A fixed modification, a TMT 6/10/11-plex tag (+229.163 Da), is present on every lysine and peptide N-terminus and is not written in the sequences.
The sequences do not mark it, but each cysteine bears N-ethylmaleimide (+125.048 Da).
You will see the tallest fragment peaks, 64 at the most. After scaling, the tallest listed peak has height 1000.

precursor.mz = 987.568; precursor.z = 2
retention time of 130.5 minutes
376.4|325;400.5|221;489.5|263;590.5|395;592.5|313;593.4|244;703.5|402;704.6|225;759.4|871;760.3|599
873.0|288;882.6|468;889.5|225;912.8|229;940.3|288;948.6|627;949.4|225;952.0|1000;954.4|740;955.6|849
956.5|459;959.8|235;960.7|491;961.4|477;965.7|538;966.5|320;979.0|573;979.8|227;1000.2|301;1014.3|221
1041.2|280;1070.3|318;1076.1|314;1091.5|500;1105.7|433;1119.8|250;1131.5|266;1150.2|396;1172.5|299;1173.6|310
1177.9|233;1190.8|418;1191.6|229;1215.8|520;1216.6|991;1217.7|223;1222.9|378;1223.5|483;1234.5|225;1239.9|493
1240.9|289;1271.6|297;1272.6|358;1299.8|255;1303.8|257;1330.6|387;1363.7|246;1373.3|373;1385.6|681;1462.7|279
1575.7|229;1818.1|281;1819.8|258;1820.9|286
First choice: GLLMDCNAVLTLK - good
Modifications: only the fixed ones | Monoisotopic mass: 1973.1095 Da | Matched intensity: 17% | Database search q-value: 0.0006 | Protein's organism: Mus musculus | Observed mass: 1973.121 Da
Explained peaks: 376.4 is y1, 400.5 is b2, 489.5 is y2, 590.5 is y3, 703.5 is y4, 704.6 is y4 13C, 759.4 is b5, 1172.5 is b8, 1215.8 is y8, 1271.6 is b9, 1330.6 is y9

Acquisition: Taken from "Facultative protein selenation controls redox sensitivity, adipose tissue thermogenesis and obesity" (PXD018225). Origin (species): Mus musculus. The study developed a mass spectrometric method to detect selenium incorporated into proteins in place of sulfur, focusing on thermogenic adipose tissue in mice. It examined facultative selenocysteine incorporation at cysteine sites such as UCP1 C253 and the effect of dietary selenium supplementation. Protease for the digest: trypsin. The instrument was LTQ Orbitrap Velos, and the fragmentation method was CID. The fragment scans are low resolution (about ±0.5 m/z).